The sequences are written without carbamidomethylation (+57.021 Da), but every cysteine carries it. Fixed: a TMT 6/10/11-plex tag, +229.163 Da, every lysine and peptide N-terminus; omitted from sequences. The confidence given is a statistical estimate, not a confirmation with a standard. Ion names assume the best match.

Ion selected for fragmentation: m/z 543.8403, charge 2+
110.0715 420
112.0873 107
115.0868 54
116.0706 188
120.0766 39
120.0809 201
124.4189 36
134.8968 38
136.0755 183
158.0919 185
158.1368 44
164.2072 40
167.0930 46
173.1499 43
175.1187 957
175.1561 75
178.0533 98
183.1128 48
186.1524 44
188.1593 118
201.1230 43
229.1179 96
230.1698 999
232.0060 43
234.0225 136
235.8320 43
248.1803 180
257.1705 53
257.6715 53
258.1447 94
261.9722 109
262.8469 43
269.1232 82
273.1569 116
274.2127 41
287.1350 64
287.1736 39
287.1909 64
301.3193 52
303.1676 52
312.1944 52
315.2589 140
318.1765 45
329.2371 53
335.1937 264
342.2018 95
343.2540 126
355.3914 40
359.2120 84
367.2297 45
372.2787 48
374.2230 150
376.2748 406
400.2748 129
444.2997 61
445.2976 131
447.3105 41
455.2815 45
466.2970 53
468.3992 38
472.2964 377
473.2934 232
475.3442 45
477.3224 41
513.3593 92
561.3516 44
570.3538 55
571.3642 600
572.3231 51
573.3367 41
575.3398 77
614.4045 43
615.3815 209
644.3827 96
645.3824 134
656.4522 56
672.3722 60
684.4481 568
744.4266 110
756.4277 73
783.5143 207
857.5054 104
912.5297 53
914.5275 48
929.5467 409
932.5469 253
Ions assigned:
- y1, 175.12
- y5, 615.38
- y6, 744.43
- b1, 343.25
- b2, 472.30
- b3, 571.36
- b4, 684.45
- b5, 783.51
- y1-NH3, 158.09
- y2-NH3, 287.14
- a1, 315.26
- a2, 444.30
- a4, 656.45
- internal EVL, 342.20
- R-NH3 immonium, 112.09
- whole tag, 230.17
Peptide: IEVLVER
Match confidence: strong
Also possible: none in contention
Calculated mass: 1085.6647 Da; Mass error: +1.2 ppm; Precursor neutral mass: 1085.666 Da; Residues whose order the peaks leave open: none

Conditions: The digest was prepared with trypsin.